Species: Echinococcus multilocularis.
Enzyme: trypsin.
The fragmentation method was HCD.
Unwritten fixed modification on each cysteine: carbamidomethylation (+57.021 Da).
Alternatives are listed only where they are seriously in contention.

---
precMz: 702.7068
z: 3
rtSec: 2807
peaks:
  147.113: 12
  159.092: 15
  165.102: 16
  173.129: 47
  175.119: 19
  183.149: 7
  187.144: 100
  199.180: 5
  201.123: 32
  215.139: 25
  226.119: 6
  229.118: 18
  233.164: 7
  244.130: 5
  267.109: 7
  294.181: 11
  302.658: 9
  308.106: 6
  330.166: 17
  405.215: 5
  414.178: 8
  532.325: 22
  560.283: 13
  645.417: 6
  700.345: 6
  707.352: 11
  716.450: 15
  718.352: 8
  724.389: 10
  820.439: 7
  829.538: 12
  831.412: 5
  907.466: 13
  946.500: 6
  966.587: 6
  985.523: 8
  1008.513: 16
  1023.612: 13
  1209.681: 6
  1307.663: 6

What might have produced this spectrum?
TIDLLDKDALTSLFHEFK (near certain)

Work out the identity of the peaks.
147.113 = y1, 173.129 = internal SL-28, 187.144 = a2, 201.123 = internal SL, 215.139 = b2, 229.118 = internal ID, 244.130 = internal DK, 267.109 = internal HE, 294.181 = y2, 330.166 = b3, 405.215 = y3-18, 414.178 = internal FHE, 560.283 = y4, 707.352 = y5, 820.439 = y6, 907.466 = y7, 946.500 = y16^2, 985.523 = b9, 1008.513 = y8, 1307.663 = y11

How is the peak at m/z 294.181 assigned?
Identity of m/z 294.181: y2 - the last 2 residues (FK), charge 1+.